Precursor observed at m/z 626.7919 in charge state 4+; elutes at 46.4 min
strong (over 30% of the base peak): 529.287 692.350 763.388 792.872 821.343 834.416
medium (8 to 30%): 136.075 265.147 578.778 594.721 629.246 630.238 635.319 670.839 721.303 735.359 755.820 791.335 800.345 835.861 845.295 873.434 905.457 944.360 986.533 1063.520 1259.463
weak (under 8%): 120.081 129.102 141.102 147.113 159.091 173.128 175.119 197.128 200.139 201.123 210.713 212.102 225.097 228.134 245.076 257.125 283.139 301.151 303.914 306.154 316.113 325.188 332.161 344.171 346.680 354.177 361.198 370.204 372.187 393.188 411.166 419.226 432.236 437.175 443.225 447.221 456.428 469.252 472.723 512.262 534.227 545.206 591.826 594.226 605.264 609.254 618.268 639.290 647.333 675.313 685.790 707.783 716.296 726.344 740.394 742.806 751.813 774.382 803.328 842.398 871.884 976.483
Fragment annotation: -
Interpretation: unknown
Precursor neutral mass: 2503.138 Da

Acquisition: Source organism: Polytomella sp. SAG 198.80. Sample details: strain: SAG 198.80; material: cells; medium: HBP medium with butyrate (1 gC/L); time: exponential growth phase. Enzymatic digestion was performed using trypsin. For these measurements the instrument was Q Exactive HF.